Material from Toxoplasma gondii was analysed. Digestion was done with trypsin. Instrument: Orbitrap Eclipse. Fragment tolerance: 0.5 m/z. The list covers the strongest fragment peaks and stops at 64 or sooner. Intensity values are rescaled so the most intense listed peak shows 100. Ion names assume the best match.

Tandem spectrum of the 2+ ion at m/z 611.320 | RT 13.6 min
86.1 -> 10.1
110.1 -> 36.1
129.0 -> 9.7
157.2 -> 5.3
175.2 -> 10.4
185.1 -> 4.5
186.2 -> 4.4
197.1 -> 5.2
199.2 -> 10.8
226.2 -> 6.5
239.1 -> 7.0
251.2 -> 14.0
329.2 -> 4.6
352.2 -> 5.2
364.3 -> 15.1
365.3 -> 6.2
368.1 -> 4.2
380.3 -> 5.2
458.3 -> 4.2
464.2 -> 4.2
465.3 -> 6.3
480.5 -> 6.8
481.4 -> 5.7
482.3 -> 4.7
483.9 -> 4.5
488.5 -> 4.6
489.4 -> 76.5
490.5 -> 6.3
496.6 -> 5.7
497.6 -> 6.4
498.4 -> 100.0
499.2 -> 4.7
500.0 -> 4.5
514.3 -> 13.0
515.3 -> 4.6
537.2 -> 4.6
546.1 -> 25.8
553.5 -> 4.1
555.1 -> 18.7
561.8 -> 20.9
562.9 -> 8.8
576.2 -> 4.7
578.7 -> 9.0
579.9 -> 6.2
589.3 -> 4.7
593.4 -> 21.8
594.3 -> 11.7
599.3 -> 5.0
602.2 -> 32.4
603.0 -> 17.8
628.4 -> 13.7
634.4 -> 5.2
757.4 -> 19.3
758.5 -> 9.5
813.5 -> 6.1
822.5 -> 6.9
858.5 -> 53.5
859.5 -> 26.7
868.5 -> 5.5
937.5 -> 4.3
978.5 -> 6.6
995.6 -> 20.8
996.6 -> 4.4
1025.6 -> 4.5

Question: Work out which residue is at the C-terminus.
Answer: Arginine (R)

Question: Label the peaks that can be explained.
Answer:
* 110.1 = Imm-H
* 157.2 = y1-H2O
* 175.2 = y1
* 199.2 = a2
* 364.3 = b3
* 465.3 = b4
* 489.4 = y9-H2O 2+
* 498.4 = y9 2+
* 514.3 = y5
* 515.3 = y5 iso1
* 555.1 = y10 2+
* 602.2 = p-H2O 2+
* 628.4 = y6
* 757.4 = y7
* 758.5 = y7 iso1
* 858.5 = y8
* 859.5 = y8 iso1
* 978.5 = y9-NH3
* 995.6 = y9
* 996.6 = y9 iso1

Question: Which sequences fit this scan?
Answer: ILHTENPQGGR [99%]

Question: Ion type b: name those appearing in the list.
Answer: b3 and b4.

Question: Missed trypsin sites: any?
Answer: It has none.

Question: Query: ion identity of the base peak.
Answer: For m/z 498.4, the assignment is y9 2+: the last 9 residues (HTENPQGGR), charge 2+.

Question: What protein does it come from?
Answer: Uncharacterized protein (TGME49_319900, S8F9P9), residues 1284 to 1294.